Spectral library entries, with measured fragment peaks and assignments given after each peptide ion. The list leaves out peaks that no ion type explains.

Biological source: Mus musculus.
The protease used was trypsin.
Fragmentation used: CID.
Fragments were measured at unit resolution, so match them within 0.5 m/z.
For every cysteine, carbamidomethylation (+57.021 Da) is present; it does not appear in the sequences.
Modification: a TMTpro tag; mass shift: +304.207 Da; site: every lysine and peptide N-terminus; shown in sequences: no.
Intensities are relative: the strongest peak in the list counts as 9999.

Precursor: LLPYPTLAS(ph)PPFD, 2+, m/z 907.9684
418.32   1794 <b1>
475.26   3908 <y4>
531.40   4697 <b2>
544.29   2420 <y5-H3PO4>
615.21   2079 <y6-H3PO4>
642.11   2719 <y5>
713.20   1421 <y6>
791.45   9999 <b4>
792.52   4128 <b4 13C>
826.33   2306 <y7>
926.38   1311 <y9-H3PO4>
972.54   731 <b6-NH3>
989.67   2658 <b6>
1024.36   6132 <y9>
1025.55   1144 <y9 13C>
1102.69   5136 <b7>
1103.76   898 <b7 13C>
1173.77   6415 <b8>
1242.68   4277 <b9-H3PO4>
1243.79   731 <b9-H3PO4 13C>
1284.51   4873 <y11>
1285.62   818 <y11 13C>
1340.61   771 <b9>
1397.60   814 <y12>
Estimated confidence: 99%

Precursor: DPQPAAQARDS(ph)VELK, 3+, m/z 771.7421
420.23   4707 <b1>
421.10   754 <b1 13C>
451.31   1649 <y1>
564.32   964 <y2>
645.34   859 <b3>
677.98   2420 <b10²⁺>
693.34   846 <y3>
706.47   2350 <y9-H2O²⁺>
712.52   2411 <b11-H3PO4²⁺>
724.33   740 <b4-H2O>
750.91   716 <y10²⁺>
792.45   913 <y4>
875.51   778 <b13²⁺>
898.74   9999 <y13²⁺ or y14-H3PO4²⁺>
931.93   552 <b14²⁺>
938.61   940 <y14-H2O²⁺>
Estimated confidence: 99%

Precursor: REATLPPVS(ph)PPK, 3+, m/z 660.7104
451.34   2447 <y1>
452.38   320 <y1 13C>
487.04   1664 <b6²⁺>
504.34   2759 <y7-H3PO4²⁺>
505.02   2328 <y6²⁺>
548.31   1256 <y2>
549.25   532 <y2 13C>
553.74   2666 <y7²⁺>
584.83   762 <b8²⁺>
619.77   9999 <b9-H3PO4²⁺>
643.45   651 <b3-H2O>
645.40   4577 <y3>
646.40   1858 <y3 13C>
668.46   972 <b9²⁺>
813.41   291 <y5-H3PO4>
858.45   279 <b5-NH3>
875.51   2098 <b5>
1008.56   529 <y6>
1105.58   294 <y7>
Estimated confidence: 99%